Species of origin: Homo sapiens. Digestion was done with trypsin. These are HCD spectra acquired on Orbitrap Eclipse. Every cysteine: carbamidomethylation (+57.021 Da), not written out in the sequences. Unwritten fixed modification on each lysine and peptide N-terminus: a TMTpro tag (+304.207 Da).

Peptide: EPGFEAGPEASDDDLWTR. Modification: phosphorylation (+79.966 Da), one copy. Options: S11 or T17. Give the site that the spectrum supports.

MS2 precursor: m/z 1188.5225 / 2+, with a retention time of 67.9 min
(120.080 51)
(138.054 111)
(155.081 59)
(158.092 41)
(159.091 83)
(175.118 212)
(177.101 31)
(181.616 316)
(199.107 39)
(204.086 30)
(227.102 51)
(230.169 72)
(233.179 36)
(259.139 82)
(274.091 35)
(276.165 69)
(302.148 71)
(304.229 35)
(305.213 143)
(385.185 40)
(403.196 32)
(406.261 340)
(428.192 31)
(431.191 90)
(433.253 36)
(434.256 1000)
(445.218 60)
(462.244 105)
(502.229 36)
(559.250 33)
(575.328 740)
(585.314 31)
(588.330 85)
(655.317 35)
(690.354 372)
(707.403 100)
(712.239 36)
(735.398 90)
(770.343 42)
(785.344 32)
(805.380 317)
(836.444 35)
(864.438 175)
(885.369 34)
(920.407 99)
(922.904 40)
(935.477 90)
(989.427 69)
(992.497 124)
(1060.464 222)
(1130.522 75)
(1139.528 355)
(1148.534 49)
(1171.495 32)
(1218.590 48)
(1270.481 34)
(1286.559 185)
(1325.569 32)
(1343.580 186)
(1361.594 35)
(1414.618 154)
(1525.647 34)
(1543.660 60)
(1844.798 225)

The ions y4 at 575.328, y5 at 690.354 and y6 at 805.380 fit S11 and not T17. Site = S11; peptide = EPGFEAGPEAS[Phospho]DDDLWTR.

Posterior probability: 99%
Fragment ions:
* 175.118 = y1
* 276.165 = y2
* 462.244 = y3
* 575.328 = y4
* 690.354 = y5
* 805.380 = y6
* 920.407 = y7
* 434.256 = b1
* 588.330 = b3
* 735.398 = b4
* 864.438 = b5
* 935.477 = b6
* 992.497 = b7
* 1218.590 = b9
* 158.092 = y1-NH3
* 259.139 = y2-NH3
* 445.218 = y3-NH3
* 989.427 = y8-H3PO4
* 1060.464 = y9-H3PO4
* 1286.559 = y11-H3PO4
* 1343.580 = y12-H3PO4
* 1414.618 = y13-H3PO4
* 1543.660 = y14-H3PO4
* 1844.798 = y17-H3PO4
* 922.904 = y17-H3PO4++
* 406.261 = a1
* 707.403 = a4
* 836.444 = a5
* 1139.528 = prec-H3PO4++
* 155.081 = int. PG
* 199.107 = int. PE-CO
* 227.102 = int. PE
* 302.148 = int. PGF
* 431.191 = int. PGFE
* 502.229 = int. PGFEA
* 559.250 = int. PGFEAG
* 120.080 = immonium F
* 159.091 = immonium W
* 305.213 = whole tag